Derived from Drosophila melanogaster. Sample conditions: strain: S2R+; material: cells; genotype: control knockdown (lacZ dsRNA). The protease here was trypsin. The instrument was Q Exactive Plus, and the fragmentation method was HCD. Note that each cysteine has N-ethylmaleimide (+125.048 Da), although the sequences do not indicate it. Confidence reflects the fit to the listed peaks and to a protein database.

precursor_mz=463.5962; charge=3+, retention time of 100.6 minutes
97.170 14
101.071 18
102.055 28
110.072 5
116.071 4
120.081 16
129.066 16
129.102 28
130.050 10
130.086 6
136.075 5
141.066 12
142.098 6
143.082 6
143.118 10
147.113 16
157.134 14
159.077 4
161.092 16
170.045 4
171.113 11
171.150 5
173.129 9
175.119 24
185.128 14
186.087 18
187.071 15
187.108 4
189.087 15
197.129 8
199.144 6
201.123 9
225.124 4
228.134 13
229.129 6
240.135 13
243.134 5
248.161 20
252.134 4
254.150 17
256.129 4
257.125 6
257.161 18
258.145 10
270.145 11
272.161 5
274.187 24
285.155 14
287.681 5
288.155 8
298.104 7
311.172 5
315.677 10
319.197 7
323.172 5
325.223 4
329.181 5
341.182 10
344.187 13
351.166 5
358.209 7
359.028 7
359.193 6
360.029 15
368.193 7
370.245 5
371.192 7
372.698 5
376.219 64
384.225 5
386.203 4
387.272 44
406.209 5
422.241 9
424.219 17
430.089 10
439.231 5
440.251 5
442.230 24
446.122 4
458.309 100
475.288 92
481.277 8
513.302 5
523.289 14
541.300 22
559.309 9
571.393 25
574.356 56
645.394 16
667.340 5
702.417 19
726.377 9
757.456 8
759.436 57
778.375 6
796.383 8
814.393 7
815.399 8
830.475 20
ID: TSVATVAGGAVVGATK
Conf.: 99%
Chemical formula: C59H105N17O21; Precursor mass error: -0.2 ppm; Bond coverage: 13 of 15; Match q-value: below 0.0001; Source protein: 205 kDa microtubule-associated protein (Map205, P23226); Location: 786-801; Order not shown by the fragments: T1-S2, T5-V6
Peak annotations: y5 475.288; y4 376.219; y9 759.436; y6 574.356; y1-H2O 129.102; b5-H2O 442.230; b6-H2O 541.300; y2 248.161; y10 830.475; y8 702.417; int AGG 186.087; int VAT-H2O 254.150; a2 161.092; y1 147.113; y7 645.394; b2 189.087; int VAGG 285.155; int VAG 228.134; b3-H2O 270.145; b4-H2O 341.182; b6 559.309; b9-H2O 726.377; b3 288.155; y3 319.197; y4-H2O 358.209; b4 359.193; y1-NH3 130.086; int AGGA 257.125; int VAT 272.161; y6++ 287.681; int TVAG 329.181; y2-NH3++ 116.071
Further peaks fit a co-eluting peptide: EKQLEGEIAIVR [z=3] - y1 175.119; b2 258.145; y2 274.187; b3 386.203; y3 387.272; y4 458.309; y5 571.393; y7 757.456; b7 814.393